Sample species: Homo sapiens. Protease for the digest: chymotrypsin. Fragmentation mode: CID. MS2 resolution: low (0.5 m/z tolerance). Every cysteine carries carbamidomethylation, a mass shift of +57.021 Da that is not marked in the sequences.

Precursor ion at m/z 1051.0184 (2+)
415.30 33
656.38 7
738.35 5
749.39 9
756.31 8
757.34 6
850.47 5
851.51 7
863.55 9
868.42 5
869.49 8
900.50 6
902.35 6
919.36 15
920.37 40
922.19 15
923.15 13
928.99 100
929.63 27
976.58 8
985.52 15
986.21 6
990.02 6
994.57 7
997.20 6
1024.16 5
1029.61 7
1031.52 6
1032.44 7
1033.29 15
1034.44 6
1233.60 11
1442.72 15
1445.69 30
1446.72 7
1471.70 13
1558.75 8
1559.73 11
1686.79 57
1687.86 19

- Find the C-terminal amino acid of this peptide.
  That is leucine or isoleucine (L/I).

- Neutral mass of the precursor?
  Computed: 2100.022 Da. Method: (m/z − 1.00728) × 2.

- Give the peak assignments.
  415.30 (y4); 656.38 (b6); 850.47 (b8-H2O); 851.51 (b8-NH3); 868.42 (b8); 900.50 (y9); 928.99 (y18++); 985.52 (b19++ or y19-H2O++); 994.57 (y19++); 1029.61 (y10); 1233.60 (y12); 1445.69 (y14); 1446.72 (y14 isotope); 1471.70 (b14); 1558.75 (b15); 1559.73 (y15); 1686.79 (b16); 1687.86 (b16 isotope)

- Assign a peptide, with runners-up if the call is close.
  * IMPSLNPDGFEKAASQPGEL 0.99